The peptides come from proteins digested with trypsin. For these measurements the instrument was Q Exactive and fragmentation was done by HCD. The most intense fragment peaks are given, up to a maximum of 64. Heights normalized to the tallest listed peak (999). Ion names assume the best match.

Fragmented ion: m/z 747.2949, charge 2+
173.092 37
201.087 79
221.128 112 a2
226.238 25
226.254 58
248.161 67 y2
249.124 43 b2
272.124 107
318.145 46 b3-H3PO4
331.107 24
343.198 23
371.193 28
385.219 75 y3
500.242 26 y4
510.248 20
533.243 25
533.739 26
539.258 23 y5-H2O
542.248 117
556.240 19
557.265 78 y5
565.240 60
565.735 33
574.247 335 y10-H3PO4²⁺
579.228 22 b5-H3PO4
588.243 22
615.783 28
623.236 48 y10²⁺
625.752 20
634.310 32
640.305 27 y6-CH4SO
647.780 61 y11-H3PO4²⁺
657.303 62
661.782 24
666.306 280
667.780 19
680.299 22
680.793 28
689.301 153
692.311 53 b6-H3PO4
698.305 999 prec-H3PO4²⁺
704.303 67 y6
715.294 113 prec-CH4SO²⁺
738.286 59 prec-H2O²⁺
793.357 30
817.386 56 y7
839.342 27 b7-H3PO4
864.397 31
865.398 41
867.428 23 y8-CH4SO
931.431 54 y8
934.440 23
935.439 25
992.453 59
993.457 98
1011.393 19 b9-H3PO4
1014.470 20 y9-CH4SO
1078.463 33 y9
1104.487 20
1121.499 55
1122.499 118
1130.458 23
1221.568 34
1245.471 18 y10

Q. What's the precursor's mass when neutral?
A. 1492.575 Da, found by subtracting 1.00728 from the m/z and multiplying the difference by 2.

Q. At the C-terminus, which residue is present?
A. Lysine, i.e. K.

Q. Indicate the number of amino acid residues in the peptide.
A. It has 12 residues.

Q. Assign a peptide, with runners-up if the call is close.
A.
#1 TFS[Phospho]M[Oxidation]NLM[Oxidation]GDHTK | 99%

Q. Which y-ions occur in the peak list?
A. y2, y3, y4, y5, y6, y7, y8, y9 and y10.

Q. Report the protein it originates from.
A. (thale cress) hypothetical protein (AT9943_LOCUS1187, A0A7G2DQK5), residues 140 to 151 (not unique: other genes encoding it, 5).

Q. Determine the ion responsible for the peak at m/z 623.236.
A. m/z 623.236 corresponds to y10²⁺, i.e. the last 10 residues (SMNLMGDHTK), charge 2+.